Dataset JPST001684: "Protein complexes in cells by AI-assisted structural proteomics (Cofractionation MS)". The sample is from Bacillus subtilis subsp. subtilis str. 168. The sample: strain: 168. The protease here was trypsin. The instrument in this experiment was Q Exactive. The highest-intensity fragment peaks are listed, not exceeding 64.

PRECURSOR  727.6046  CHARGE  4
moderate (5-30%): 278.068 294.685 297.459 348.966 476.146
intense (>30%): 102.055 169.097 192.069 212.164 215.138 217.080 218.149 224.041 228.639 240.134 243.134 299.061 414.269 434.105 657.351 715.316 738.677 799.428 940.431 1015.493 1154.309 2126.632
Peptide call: IETEGANPAEQKQEQPAASEAAENPVAK
Match probability: 90%
Formula: C121H195N35O48; Monoisotopic mass: 2906.3894 Da; Precursor mass error: -0.0 ppm; Matched intensity: 53%; Bond coverage: 7 of 27; Source protein: Lipoamide acyltransferase component of branched-chain alpha-keto acid dehydrogenase complex (bfmBB, P37942); Location: 77-104; Taxon: Bacillus subtilis; Order taken from the database: I1-E2, T3-N7, P8-A18, S19-E20, E23-N24, P25-V26, A27-K28
Fragment assignments: immonium E 102.055, internal PA 169.097, a2+ 215.138, internal SE 217.080, y2+ 218.149, internal PAA 240.134, b2+ 243.134, y4+ 414.269, y6+ 657.351, b7+ 715.316, y8+ 799.428, y10+ 1015.493